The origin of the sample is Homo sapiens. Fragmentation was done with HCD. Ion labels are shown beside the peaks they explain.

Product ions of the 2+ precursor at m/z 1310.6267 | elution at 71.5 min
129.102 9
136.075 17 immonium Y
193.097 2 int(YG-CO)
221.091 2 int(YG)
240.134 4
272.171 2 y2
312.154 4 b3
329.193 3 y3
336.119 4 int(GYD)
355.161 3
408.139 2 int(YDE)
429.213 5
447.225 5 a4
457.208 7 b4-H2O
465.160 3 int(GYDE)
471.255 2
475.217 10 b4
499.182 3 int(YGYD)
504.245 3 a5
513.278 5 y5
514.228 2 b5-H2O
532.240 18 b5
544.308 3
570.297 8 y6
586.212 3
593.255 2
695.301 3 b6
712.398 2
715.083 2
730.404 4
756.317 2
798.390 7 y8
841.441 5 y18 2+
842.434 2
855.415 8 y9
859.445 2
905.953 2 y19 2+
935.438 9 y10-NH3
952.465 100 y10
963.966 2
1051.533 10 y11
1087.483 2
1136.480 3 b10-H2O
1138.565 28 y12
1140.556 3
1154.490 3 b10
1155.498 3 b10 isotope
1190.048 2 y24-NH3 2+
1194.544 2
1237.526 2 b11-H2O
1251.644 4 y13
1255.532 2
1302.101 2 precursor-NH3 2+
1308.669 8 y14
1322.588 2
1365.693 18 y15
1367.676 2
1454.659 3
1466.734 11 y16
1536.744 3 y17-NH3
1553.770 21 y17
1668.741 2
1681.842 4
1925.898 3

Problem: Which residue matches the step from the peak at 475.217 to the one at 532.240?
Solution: The peaks are 57.023 apart, matching glycine (G) with residue mass 57.021.

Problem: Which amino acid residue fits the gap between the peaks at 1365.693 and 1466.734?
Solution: It works out to 101.041, which fits threonine (T) (residue mass 101.048).

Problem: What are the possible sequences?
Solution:
* (-17.03)-QLSYGYDEKSTGGISVPGPMGPSGPR [99%]

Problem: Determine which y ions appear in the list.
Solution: y2, y3, y5, y6, y8, y9, y10, y11, y12, y13, y14, y15, y16, y17, y18 and y19.

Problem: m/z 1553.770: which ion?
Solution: At m/z 1553.770 the ion is y17, which denotes the last 17 residues (STGGISVPGPMGPSGPR), charge 1+.